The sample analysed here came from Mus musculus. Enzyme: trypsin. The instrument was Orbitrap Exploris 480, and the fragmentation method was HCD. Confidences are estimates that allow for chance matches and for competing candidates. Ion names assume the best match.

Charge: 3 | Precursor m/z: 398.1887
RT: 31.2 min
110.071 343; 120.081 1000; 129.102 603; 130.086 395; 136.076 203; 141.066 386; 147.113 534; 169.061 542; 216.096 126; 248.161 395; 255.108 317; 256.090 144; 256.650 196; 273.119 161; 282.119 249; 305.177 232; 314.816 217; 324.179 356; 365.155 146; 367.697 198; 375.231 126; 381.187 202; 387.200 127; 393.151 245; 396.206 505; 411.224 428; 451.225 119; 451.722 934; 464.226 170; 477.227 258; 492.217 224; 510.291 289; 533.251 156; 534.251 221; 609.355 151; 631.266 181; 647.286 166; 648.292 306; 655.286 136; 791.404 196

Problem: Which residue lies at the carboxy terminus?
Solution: Lysine [K].

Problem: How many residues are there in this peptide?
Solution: Its length is 11 residues.

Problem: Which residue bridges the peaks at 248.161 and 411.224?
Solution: Taking the difference yields 163.063, in agreement with tyrosine (Y), residue mass 163.063.

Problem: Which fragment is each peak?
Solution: y1 at 147.113, y2 at 248.161, y3 at 411.224, y4 at 510.291, y5 2+ at 324.179, y6 2+ at 367.697, y7 at 791.404, y7 2+ at 396.206, y1-H2O at 129.102, y1-NH3 at 130.086, y7-H2O 2+ at 387.200, y8-NH3 2+ at 451.722, b2-H2O at 169.061, b3-H2O at 256.090, SQ internal at 216.096, GSQ-H2O internal at 255.108, GSQ internal at 273.119, GSH internal at 282.119, GSHV internal at 381.187, immonium H at 110.071, immonium Y at 136.076

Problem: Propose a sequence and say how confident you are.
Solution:
  EGSQGSHVYTK	0.90

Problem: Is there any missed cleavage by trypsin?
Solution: The peptide contains none.

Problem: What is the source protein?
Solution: Alpha-2-macroglobulin (A2M, Q7SIH1, Bos taurus), residues 1174 to 1184.

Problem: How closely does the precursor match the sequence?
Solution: The expected m/z is 398.1913, making the error -6.5 ppm.